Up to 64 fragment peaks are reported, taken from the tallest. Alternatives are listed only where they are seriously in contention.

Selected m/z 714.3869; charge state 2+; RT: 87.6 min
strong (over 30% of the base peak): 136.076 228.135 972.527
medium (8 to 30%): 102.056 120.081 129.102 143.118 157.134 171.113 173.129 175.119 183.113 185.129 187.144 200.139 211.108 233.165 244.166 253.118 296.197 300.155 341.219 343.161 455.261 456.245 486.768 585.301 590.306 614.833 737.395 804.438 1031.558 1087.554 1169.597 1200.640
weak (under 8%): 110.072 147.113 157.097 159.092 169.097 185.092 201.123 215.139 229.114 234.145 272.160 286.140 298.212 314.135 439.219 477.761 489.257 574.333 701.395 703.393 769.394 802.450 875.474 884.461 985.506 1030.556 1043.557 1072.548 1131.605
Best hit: LNIDPATITWQR - 0.99
Mods: none
Formula: C64H102N18O19
Precursor error: +1.7 ppm
Intensity explained: 50%
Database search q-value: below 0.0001
Neutral mass: 1426.759 Da
Order taken from the database: L1-N2, W10-Q11
Annotated peaks: y1 175.119; y3 489.257; y4 590.306; y5 703.393; y6 804.438; y7 875.474; y8 972.527; y8++ 486.768; y9 1087.554; y10 1200.640; b2 228.135; b3 341.219; b4 456.245; y8-H2O++ 477.761; b2-NH3 211.108; b4-NH3 439.219; a2 200.139; int PA 169.097; int TI-CO 187.144; int TI 215.139; int NID 343.161; immonium W 159.092
Probably mixed in: LFPSTFYSAQLR, charge 2, m/z 715.38; its peaks: y5 574.333; y6 737.395; y7 884.461; y8 985.506; y9 1072.548; y10 1169.597

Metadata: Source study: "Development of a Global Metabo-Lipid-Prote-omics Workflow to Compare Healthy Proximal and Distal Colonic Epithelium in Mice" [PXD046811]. This one is from Mus musculus. Sample conditions: genotype: wild type; health: healthy. Peptides were generated by digestion with trypsin. Recorded with HCD fragmentation (instrument: Q Exactive HF-X).